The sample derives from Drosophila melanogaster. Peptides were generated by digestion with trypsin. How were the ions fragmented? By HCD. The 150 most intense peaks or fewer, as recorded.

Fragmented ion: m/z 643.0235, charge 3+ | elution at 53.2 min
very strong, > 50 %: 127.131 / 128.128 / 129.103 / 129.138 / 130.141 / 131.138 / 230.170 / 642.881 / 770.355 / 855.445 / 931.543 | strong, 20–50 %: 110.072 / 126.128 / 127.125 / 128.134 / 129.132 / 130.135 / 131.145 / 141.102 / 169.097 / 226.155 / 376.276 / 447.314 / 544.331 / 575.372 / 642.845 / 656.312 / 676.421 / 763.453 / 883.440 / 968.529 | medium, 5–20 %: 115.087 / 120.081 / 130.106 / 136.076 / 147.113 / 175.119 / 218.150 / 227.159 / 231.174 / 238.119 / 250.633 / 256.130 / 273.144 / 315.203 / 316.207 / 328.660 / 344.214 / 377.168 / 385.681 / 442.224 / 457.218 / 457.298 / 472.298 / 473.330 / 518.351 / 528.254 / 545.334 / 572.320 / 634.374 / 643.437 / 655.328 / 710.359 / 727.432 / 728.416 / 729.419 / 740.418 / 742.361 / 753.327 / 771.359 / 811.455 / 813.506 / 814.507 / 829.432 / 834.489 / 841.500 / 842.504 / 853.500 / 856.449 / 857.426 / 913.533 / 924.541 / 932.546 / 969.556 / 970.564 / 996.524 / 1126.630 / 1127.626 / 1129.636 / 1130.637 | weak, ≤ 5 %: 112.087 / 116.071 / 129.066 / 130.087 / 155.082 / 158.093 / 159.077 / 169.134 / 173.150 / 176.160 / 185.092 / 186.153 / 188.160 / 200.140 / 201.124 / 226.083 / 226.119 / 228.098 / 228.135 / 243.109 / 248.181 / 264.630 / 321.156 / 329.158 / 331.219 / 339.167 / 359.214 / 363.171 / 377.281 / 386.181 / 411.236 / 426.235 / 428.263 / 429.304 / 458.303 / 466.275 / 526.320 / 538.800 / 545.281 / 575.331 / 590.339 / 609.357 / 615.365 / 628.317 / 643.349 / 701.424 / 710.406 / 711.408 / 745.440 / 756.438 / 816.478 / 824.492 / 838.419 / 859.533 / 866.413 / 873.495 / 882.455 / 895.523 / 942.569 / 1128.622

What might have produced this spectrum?
DGRGAAQNIIPASTGAAK(+229.16)
Chance of being right: 0.99
Also possible: none

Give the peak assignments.
112.087 immonium R-NH3, 126.128 reporter, 127.125 reporter, 127.131 reporter, 128.128 reporter, 128.134 reporter, 129.066 GA internal, 129.132 reporter, 129.138 reporter, 130.135 reporter, 130.141 reporter, 131.138 reporter, 131.145 reporter, 141.102 PA-CO internal, 159.077 AS internal, 169.097 PA internal, 200.140 NI-CO internal, 228.135 NI internal, 230.170 cleaved tag, 231.174 cleaved tag iso1, 238.119 PAS-H2O internal, 243.109 QN internal, 256.130 PAS internal, 264.630 b6++, 328.660 b7++, 376.276 y1, 377.168 b8-NH3++, 377.281 y1 iso1, 385.681 b8++, 386.181 b8++ iso1, 429.304 y2-H2O, 442.224 b9++, 447.314 y2, 457.218 b5, 466.275 y8++, 518.351 y3, 528.254 b6, 575.372 y4, 628.317 a7, 656.312 b7, 676.421 y5, 742.361 a8, 745.440 y6-H2O, 753.327 b8-NH3, 763.453 y6, 770.355 b8, 771.359 b8 iso1, 816.478 y7-H2O, 834.489 y7, 855.445 a9, 856.449 a9 iso1, 866.413 b9-NH3, 883.440 b9, 913.533 y8-H2O, 931.543 y8, 932.546 y8 iso1, 968.529 a10, 996.524 b10

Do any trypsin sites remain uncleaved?
The count is 1, after R3.